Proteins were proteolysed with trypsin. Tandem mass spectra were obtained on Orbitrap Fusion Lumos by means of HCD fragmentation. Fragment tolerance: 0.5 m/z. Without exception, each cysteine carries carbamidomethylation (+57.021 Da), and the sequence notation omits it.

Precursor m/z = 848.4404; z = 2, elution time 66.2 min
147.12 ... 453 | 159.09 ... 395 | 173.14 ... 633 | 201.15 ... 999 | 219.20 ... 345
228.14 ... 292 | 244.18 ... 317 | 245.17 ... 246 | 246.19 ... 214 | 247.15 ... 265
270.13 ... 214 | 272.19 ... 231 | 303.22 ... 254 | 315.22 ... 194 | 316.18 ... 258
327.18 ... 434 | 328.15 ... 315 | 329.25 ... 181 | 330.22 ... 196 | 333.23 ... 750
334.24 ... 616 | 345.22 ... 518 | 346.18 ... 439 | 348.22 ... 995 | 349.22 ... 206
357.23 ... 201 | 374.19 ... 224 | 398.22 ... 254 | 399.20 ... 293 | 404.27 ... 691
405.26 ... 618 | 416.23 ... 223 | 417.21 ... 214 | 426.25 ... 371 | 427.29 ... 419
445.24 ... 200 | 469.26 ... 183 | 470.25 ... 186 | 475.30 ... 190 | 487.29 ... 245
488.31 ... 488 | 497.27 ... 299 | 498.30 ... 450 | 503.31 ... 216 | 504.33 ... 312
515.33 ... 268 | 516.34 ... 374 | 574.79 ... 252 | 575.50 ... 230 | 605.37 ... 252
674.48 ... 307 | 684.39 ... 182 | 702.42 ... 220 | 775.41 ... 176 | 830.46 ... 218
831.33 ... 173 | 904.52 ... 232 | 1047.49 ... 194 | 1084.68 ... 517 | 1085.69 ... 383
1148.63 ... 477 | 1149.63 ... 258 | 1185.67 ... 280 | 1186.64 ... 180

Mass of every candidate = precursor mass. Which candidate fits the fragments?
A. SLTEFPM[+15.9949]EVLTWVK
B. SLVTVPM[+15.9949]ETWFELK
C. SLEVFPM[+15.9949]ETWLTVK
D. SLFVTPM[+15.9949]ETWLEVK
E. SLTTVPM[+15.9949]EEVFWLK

D
Matched b and y ions stand at 3 for A, 2 for B, 4 for C, 10 for D and 3 for E.

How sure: near certain
Fragment ions:
147.12	y1
159.09	imm. W
173.14	a2
201.15	b2
228.14	y2-H2O
246.19	y2
330.22	b3-H2O
348.22	b3
357.23	y3-H2O
470.25	y4-H2O
488.31	y4
574.79	y9++
674.48	y5
775.41	y6
904.52	y7
1148.63	y9
1149.63	y9 13C